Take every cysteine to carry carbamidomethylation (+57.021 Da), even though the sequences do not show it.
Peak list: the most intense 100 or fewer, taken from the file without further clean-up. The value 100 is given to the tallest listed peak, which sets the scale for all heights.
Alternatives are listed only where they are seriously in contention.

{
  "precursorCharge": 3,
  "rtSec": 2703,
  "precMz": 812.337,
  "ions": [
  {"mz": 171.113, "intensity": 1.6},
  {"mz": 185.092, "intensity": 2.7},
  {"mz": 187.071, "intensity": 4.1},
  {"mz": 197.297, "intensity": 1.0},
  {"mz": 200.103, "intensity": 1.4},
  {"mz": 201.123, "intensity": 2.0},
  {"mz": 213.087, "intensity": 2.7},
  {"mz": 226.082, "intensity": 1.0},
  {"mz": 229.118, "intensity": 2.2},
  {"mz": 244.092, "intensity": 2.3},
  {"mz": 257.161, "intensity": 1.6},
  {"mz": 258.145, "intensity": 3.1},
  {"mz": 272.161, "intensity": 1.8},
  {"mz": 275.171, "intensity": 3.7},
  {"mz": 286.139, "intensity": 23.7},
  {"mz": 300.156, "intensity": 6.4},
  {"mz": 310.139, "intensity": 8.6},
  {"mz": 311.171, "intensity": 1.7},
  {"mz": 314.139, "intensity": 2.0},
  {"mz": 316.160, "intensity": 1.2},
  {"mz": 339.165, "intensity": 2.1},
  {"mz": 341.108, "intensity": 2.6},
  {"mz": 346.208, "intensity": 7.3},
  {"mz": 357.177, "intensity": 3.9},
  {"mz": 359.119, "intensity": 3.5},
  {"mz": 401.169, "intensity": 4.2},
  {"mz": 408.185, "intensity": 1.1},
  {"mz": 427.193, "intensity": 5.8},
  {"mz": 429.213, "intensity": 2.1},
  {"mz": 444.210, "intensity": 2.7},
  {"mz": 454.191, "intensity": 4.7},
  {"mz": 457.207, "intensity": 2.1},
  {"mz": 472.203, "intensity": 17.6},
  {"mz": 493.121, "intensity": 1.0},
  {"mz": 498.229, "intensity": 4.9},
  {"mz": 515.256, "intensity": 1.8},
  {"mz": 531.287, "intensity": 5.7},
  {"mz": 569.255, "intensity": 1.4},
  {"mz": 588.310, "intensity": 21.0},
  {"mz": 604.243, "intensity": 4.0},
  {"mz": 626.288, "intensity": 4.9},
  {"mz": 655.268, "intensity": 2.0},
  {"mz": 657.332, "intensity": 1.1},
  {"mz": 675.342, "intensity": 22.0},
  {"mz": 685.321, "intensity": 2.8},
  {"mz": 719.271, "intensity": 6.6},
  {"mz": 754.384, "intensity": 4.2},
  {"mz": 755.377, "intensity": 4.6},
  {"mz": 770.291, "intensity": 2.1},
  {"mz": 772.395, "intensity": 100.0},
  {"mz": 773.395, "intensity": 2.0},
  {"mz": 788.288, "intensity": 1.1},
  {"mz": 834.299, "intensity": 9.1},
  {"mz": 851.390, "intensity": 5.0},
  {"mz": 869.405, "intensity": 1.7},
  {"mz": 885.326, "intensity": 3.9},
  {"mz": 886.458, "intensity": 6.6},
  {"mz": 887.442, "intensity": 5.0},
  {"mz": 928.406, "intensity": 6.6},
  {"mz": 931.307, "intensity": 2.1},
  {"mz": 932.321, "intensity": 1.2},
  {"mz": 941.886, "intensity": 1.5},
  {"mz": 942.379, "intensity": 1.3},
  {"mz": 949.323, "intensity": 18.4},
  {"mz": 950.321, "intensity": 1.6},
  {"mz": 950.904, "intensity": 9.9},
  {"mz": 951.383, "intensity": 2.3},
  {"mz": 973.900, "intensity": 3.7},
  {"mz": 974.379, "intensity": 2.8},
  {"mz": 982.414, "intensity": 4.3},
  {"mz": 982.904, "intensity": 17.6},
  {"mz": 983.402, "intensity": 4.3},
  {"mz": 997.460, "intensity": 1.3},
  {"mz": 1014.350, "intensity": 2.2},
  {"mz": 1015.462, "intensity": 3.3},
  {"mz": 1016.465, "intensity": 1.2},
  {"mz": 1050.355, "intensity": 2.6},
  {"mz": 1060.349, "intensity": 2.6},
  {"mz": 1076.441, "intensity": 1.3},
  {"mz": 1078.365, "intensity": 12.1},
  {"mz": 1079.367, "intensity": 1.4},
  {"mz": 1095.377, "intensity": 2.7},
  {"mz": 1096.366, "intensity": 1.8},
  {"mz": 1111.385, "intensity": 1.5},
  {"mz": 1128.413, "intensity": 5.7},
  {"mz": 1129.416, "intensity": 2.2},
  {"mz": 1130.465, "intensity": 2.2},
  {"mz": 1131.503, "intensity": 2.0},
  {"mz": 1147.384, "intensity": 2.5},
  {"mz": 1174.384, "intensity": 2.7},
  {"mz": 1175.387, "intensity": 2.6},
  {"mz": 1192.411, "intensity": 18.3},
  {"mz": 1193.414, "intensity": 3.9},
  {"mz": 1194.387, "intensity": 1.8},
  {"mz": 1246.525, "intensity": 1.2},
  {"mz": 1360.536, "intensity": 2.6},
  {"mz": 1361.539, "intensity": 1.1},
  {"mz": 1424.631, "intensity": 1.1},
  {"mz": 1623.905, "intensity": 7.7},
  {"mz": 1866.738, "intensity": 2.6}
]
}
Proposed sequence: ADLGDPPDFM[+15.9949]DDDENPSGGQAQK, probability 99%
Modifications: oxidation on M10
Molecular formula: C99H147N27O43S
Calculated mass: 2433.9867 Da
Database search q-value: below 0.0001
Source protein: DUF292-domain-containing protein (SMACR_01828, A0A8S9A2Z4)
Protein's organism: Sordaria macrospora
Neutral mass: 2433.989 Da
Annotation: 772.40 (y8), 286.14 (internal DLG), 675.34 (y7), 588.31 (y6), 472.20 (b5), 310.14 (internal DPP), 346.21 (y3), 719.27 (internal PPDFM[+15.9949]D), 928.41 (b9), 300.16 (b3), 427.19 (internal PSGGQ), 531.29 (y5), 498.23 (internal PSGGQA), 454.19 (b5-18), 401.17 (internal DLGD), 754.38 (y8-18), 187.07 (b2), 604.24 (internal PPDFM[+15.9949]), 357.18 (b4), 275.17 (y2), 359.12 (internal DEN), 258.15 (y2-17), 444.21 (a5), 185.09 (internal PS), 213.09 (internal DP), 1866.74 (y17), 341.11 (internal DEN-18), 244.09 (internal EN), 229.12 (internal DL), 339.17 (b4-18), 457.21 (internal PPDF), 201.12 (internal DL-28), 773.40 (y8 M+1), 272.16 (a3), 869.41 (y9-17), 171.11 (internal LG), 257.16 (y2-18), 569.26 (b6), 200.10 (internal QA), 657.33 (y7-18), 226.08 (internal EN-18), 493.12 (internal M[+15.9949]DDD)

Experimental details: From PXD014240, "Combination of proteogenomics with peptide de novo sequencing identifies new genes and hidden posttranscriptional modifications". Material from Sordaria macrospora was analysed. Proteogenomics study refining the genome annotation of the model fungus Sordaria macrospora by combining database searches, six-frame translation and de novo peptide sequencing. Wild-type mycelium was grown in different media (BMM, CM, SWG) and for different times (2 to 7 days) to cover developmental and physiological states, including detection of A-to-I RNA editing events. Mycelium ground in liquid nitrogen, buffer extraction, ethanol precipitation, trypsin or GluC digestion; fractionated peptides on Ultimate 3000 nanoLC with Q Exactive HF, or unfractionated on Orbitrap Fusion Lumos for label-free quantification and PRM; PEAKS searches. Conditions of this sample: strain: R19027 (wild type); genotype: wild type; genome: PRJNA391581; material: mycelium; time: 7 days; medium: BMM liquid medium; method: trypsin digestion, pH 8. Proteins were cut into peptides with trypsin.